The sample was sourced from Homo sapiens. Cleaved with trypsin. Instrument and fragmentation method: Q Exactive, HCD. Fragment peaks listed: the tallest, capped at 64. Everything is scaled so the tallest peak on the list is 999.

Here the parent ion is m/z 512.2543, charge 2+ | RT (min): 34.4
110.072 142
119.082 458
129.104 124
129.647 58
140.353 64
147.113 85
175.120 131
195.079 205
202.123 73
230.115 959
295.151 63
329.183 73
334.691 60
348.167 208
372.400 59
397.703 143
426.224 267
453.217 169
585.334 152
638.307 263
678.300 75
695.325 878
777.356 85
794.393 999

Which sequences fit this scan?
TQVGPDHNR (99%)

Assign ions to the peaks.
175.120: y1, 426.224: y3, 638.307: y5, 695.325: y6, 348.167: y6++, 794.393: y7, 397.703: y7++, 230.115: b2, 329.183: b3, 678.300: y6-NH3, 453.217: y8-NH3++, 110.072: imm(H)

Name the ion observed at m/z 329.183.
Assignment for m/z 329.183: b3, i.e. the first 3 residues (TQV), charge 1+.